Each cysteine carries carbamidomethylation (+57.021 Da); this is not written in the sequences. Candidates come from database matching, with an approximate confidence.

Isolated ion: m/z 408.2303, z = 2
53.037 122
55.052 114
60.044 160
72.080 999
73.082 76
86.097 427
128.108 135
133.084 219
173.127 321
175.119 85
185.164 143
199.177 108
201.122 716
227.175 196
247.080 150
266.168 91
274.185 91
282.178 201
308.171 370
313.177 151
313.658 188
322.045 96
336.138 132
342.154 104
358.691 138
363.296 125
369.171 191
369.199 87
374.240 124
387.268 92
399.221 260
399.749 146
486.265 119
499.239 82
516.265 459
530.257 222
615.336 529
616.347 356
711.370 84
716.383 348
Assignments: 72.08 is Imm-V | 201.12 is b2 | 615.34 is y5 | 516.27 is y4 | 308.17 is y5++ | 716.38 is y6 | 173.13 is a2 | 399.22 is precursor-H2O++ | 282.18 is b3-H2O | 358.69 is y6++ | 486.27 is b5-H2O | 342.15 is FGH internal | 369.20 is y3 | 175.12 is y1 | 499.24 is y4-NH3 | 73.08 is Imm-V iso1
Peptide: VTVFGHR
Chance of being right: 98%
Modifications: none; Molecular formula: C37H58N12O9; Intensity explained: 56%; Peptide ends: one end was not made by the enzyme

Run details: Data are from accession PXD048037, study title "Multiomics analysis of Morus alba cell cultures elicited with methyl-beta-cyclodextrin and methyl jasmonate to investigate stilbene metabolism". Organism(s): Morus alba. Conditions of this sample: material: suspension culture cells; extract: total protein, phenol extraction, tryptic digest; time: 72 h. Proteins were cut into peptides with trypsin. The measurements used 6550 iFunnel Q-TOF LC/MS as the mass spectrometer and CID for fragmentation.